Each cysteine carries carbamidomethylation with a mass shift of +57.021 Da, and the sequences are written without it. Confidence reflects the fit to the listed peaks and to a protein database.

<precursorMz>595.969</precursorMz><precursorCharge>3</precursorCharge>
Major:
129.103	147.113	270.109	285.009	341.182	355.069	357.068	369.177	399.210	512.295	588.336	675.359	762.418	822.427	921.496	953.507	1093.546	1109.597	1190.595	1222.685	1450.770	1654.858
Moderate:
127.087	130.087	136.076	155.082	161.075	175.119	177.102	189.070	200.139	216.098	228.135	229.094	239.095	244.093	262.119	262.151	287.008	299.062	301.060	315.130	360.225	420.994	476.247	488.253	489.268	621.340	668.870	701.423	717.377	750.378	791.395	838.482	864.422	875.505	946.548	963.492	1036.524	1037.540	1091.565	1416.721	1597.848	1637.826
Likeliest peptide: MGFNNLGVDHLVENVK
Posterior probability: 0.99
Elemental formula: C78H124N22O24S | Bond coverage: 13 of 15 | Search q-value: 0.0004 | Source protein: Dihydroorotate dehydrogenase (quinone) (pyrD, A0A4Q2E839) | Organism: Enterobacter cloacae | Order not shown by the fragments: G7-V8, N14-V15
Ions assigned:
129.103: y1-H2O
130.087: y1-NH3
147.113: y1
161.075: a2
189.070: b2
360.225: y3
489.268: y4
588.336: y5
668.870: y12^2
701.423: y6
717.377: y13-NH3^2
838.482: y7
953.507: y8
1109.597: y10
1222.685: y11
1450.770: y13
1597.848: y14
1637.826: y15-NH3
1654.858: y15

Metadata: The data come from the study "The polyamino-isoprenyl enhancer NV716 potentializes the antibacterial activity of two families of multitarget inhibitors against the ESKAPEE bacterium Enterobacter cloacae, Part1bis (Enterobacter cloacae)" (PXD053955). The sample originates from Enterobacter cloacae. Experimental condition: strain: ATCC 23355; material: cell lysate; extract: streptavidin enrichment of click-labelled proteins. Protein cleavage by trypsin. Tandem mass spectra were obtained on Q Exactive Plus. These are deconvoluted peaks, so an ion of higher charge, the precursor included, can appear at its 1+ m/z.